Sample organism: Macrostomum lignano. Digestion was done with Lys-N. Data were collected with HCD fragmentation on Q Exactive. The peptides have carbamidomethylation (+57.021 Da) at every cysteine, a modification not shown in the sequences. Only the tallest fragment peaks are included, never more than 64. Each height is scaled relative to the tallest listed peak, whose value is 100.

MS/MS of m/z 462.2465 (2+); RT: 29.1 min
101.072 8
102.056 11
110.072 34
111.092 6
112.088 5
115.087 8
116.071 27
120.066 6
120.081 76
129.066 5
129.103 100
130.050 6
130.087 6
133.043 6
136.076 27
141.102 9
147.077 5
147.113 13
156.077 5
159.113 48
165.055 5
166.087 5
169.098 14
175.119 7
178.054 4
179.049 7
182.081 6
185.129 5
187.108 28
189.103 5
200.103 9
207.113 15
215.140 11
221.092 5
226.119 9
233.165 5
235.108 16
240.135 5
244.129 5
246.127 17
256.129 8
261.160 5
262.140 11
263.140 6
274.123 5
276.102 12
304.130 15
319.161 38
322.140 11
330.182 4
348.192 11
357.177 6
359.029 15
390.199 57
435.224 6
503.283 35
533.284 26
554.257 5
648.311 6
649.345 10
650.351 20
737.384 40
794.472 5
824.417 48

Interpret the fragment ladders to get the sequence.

Neutral precursor mass: 922.478 Da, from m/z 462.2465 at charge 2+.

Here is the y series, read from the C-terminus and starting from water plus a proton (19.018):
y1 147.113: +128.095 = K
y2 262.140: +115.027 = D
y3 319.161: +57.021 = G
y4 390.199: +71.038 = A
y5 503.283: +113.084 = L/I
y6 650.351: +147.068 = F
y7 737.384: +87.033 = S
y8 824.417: +87.033 = S
Intact peptide (MH+) less the final y ion: 99.07 = V

Matched to VSSFLAGDK, 922.476 Da calc. Note that the steps do not separate L from I.

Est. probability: 0.99
Marked peaks: 101.072 int. AG-CO; 120.081 immonium F; 129.066 int. AG; 129.103 y1-H2O; 130.087 y1-NH3; 147.113 y1; 159.113 a2; 169.098 b2-H2O; 185.129 int. LA; 187.108 b2; 207.113 int. SF-CO; 233.165 int. FL-CO; 235.108 int. SF; 244.129 y2-H2O; 256.129 b3-H2O; 261.160 int. FL; 262.140 y2; 304.130 int. SSF-H2O; 319.161 y3; 322.140 int. SSF; 330.182 int. SFL-H2O; 348.192 int. SFL; 357.177 int. LAGD; 390.199 y4; 435.224 int. SSFL; 503.283 y5; 650.351 y6; 737.384 y7; 824.417 y8